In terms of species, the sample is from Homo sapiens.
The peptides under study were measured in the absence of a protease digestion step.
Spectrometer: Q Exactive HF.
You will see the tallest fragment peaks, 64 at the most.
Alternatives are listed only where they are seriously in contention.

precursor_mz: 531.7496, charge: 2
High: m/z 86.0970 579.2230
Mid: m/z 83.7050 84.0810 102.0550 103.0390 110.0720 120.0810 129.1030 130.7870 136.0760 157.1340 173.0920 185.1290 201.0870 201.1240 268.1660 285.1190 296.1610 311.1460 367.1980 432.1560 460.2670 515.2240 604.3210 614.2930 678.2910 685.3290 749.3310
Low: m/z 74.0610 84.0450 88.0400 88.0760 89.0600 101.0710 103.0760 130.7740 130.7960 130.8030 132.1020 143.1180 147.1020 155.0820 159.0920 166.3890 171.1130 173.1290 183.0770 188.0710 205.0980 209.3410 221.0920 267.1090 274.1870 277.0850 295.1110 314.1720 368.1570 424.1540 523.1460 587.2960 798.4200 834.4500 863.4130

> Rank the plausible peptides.
EAIAVFM[+15.9949]EH
How sure: almost certain, 99%
Not ruled out: none

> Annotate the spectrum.
86.10 immonium L/I
579.22 y4
749.33 y6
201.09 b2
296.16 b3-H2O
678.29 y5
685.33 y6-CH4SO
173.09 a2
367.20 b4-H2O
515.22 y4-CH4SO
110.07 immonium H
285.12 y2
157.13 internal AI-CO
120.08 immonium F
432.16 y3
185.13 internal AI
614.29 y5-CH4SO
102.06 a1
143.12 internal AV-CO
84.05 immonium E-H2O
183.08 b2-H2O
267.11 y2-H2O
314.17 b3
368.16 y3-CH4SO
798.42 y7-CH4SO
171.11 internal AV
424.15 internal FM[+15.9949]E
277.09 internal M[+15.9949]E
295.11 internal FM[+15.9949]

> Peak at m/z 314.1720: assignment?
Peak at m/z 314.1720, assigned b3: the first 3 residues (EAI), charge 1+.

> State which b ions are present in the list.
b2 and b3.